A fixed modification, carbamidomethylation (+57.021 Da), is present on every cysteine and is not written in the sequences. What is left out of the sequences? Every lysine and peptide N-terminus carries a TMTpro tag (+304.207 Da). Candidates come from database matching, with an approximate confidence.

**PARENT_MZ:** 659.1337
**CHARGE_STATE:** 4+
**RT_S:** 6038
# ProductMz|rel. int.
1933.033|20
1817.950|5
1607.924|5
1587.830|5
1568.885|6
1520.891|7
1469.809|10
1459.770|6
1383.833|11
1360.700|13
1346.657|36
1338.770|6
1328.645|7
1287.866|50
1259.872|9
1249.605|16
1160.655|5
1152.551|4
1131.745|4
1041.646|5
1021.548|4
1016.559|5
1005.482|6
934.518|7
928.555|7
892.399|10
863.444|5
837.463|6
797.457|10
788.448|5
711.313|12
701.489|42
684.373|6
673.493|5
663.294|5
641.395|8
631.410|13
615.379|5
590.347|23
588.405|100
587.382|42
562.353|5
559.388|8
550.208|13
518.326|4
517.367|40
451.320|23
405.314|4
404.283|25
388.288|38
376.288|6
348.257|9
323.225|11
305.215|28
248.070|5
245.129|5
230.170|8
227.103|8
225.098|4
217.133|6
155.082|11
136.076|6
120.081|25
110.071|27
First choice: VLALPGKPPFLTQLHSCF
Confidence: confident, 99%
Competing matches: none found
Modified residues: only the fixed ones
Chemical formula: C112[13C]14H199N25[15N]4O29S
Theoretical neutral mass: 2632.5060 Da
Precursor error: -0.1 ppm
Bonds covered: 11 of 17
Observed mass: 2632.506 Da
Fragment ions: 110.071 = H immonium, 120.081 = F immonium, 155.082 = int. PG, 217.133 = int. PF-CO, 225.098 = int. HS, 245.129 = int. PF, 248.070 = int. SC, 305.215 = intact tag, 376.288 = a1, 404.283 = b1, 517.367 = b2, 550.208 = y4, 587.382 = int. PGK, 588.405 = b3, 663.294 = y5, 673.493 = a4, 684.373 = int. PPFLTQ, 701.489 = b4, 892.399 = y7, 928.555 = int. PGKPPF, 1005.482 = y8, 1152.551 = y9, 1249.605 = y10, 1259.872 = a7, 1287.866 = b7, 1328.645 = y11-H2O, 1346.657 = y11, 1933.033 = y14

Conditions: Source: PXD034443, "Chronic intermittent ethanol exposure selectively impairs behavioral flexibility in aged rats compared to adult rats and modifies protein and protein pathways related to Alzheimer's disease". Organism: Rattus norvegicus. Proteolysis: trypsin. Instrument | Q Exactive HF.